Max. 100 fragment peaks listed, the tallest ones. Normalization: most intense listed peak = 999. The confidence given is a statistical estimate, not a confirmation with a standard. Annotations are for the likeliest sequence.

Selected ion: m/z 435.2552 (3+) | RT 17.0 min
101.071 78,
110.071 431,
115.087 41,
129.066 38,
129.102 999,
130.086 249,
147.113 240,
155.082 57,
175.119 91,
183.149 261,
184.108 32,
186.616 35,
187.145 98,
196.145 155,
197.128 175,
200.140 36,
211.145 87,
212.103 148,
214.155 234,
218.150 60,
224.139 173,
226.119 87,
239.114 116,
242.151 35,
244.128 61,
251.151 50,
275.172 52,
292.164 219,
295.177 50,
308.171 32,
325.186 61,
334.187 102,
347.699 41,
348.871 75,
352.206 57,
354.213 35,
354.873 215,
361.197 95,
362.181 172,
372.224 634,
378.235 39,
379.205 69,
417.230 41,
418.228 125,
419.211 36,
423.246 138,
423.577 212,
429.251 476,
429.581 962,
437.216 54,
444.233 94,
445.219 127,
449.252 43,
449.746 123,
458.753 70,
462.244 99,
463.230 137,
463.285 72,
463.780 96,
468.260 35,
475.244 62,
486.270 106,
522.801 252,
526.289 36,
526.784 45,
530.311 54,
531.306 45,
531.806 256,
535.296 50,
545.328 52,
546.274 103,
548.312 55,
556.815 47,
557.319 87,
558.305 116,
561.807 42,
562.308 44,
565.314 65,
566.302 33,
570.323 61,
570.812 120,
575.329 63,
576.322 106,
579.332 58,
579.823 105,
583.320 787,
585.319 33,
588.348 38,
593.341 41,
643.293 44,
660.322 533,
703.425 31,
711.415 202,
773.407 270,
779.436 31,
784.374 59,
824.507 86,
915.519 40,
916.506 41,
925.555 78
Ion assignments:
mz,ion
147.113,y1 +K
218.150,y2 +A
275.172,y3 +G
372.224,y4 +P
186.616,y4++
486.270,y5 +N
583.320,y6 +P
292.164,y6++
711.415,y7 +K
824.507,y8 +I
925.555,y9 +T
531.806,y10++ +H
354.873,y10+++
588.348,y11++ +L
242.151,b2 +QL
379.205,b3 +H
593.341,b5 +TI
579.332,b11++
129.102,y1-H2O
130.086,y1-NH3
200.140,y2-H2O
354.213,y4-H2O
347.699,y7-NH3++
522.801,y10-H2O++
224.139,b2-H2O
361.197,b3-H2O
362.181,b3-NH3
462.244,b4-H2O
463.230,b4-NH3
575.329,b5-H2O
703.425,b6-H2O
535.296,b10-NH3++
570.323,b11-H2O++
570.812,b11-NH3++
101.071,a1
214.155,a2
429.251,p-H2O+++
429.581,p-NH3+++
129.066,int GA
155.082,int PG
184.108,int PN-CO
212.103,int PN
226.119,int PGA
239.114,int HT
251.151,int LH
437.216,int PNPGA
110.071,H immonium
Call: QLHTIKPNPGAK
Confidence: firm, 99%
Modifications: none
Elemental formula: C58H98N18O16
Theoretical neutral mass: 1302.7408 Da
Precursor error: +2.3 ppm
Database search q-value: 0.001
Organism: Akkermansia muciniphila
Measured neutral mass: 1302.744 Da
Termini: one end was not made by the enzyme
Stretches of unproven order: none

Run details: The sample analysed here came from Akkermansia muciniphila ATCC BAA-835. Sample details: strain: MucT (ATCC BAA-835); material: cells; medium: basal medium; treatment: vehicle control; time: 21 h. Enzyme: trypsin. The mass spectrometer used was Orbitrap Exploris 480, with HCD as the fragmentation method.